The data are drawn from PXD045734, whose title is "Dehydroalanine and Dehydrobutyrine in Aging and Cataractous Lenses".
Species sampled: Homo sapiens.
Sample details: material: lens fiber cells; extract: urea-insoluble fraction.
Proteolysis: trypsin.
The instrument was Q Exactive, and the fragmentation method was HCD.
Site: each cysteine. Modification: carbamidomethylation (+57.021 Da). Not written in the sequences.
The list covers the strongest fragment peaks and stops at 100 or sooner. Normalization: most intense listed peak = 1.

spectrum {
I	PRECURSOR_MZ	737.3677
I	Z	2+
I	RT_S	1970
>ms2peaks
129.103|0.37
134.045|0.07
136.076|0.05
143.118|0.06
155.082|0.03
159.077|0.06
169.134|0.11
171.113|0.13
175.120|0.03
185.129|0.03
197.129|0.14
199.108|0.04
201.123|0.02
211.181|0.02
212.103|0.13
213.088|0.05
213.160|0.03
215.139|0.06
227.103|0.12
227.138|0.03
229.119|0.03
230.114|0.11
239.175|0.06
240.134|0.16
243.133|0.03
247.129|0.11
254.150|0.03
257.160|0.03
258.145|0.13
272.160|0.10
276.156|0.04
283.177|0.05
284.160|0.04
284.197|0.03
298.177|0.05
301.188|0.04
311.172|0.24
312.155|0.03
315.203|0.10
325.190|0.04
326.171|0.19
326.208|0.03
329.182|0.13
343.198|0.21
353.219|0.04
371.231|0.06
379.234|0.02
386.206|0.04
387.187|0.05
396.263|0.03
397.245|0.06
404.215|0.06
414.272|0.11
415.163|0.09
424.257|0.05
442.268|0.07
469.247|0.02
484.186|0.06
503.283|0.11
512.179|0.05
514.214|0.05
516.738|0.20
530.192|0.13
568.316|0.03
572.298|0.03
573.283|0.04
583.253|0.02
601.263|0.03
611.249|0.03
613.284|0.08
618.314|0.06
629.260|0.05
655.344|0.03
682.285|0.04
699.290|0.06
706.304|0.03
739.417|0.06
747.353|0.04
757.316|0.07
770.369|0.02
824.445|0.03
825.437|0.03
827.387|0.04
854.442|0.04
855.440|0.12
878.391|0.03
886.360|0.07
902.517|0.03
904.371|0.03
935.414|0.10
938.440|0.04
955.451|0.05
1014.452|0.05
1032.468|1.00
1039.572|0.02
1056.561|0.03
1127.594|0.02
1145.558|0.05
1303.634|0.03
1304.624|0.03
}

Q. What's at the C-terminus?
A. Lysine, i.e. K.

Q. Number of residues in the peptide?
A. Length: 14 residues.

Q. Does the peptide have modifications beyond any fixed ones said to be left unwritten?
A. Yes; deamidation on N10.

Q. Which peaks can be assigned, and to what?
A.
| m/z | ion |
|---|---|
| 129.103 | y1-H2O |
| 143.118 | a2 |
| 171.113 | b2 |
| 212.103 | internal ASA-H2O |
| 230.114 | internal ASA |
| 240.134 | b3-H2O |
| 254.150 | internal SAL-H2O |
| 258.145 | b3 |
| 272.160 | internal SAL |
| 276.156 | y2 |
| 301.188 | a4 |
| 311.172 | b4-H2O |
| 329.182 | b4 |
| 343.198 | internal ASAL |
| 386.206 | y3-H2O |
| 387.187 | y3-NH3 |
| 404.215 | y3 |
| 414.272 | a5 |
| 415.163 | internal PGME |
| 424.257 | b5-H2O |
| 442.268 | b5 |
| 503.283 | y4 |
| 516.738 | y9++ |
| 530.192 | internal PGMEN[Deamidated] |
| 573.283 | y10++ |
| 618.314 | y5 |
| 629.260 | internal PGMEN[Deamidated]V |
| 747.353 | y6 |
| 878.391 | y7 |
| 935.414 | y8 |
| 1014.452 | y9-H2O |
| 1032.468 | y9 |
| 1145.558 | y10 |

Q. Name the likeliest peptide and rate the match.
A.
- VASALPGMEN[Deamidated]VQEK (99%)

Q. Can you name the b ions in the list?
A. b2, b3, b4 and b5.

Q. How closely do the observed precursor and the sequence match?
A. That is an error of +1.9 ppm, since the calculated m/z is 737.3663.

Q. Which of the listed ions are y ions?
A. y2, y3, y4, y5, y6, y7, y8, y9 and y10.